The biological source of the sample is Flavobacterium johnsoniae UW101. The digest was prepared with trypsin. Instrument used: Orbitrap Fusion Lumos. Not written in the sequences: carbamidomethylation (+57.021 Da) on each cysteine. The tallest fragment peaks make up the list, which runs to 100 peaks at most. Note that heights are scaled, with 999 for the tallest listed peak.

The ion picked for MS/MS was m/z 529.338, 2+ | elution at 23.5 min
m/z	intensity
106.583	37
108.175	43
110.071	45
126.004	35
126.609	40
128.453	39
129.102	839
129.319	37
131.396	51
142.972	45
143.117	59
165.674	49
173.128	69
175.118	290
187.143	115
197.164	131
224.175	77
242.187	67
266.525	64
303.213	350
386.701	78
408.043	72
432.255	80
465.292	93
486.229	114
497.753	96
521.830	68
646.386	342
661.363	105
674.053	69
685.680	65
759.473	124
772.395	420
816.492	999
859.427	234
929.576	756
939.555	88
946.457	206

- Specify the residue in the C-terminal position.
  Arginine [R].

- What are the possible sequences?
  KLGITIEKR (confidence 0.99)

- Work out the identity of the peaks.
  816.492: y7; 929.576: y8; 303.213: y2; 646.386: y5; 175.118: y1; 759.473: y6; 465.292: y8 2+; 432.255: y3; 224.175: b2-H2O; 242.187: b2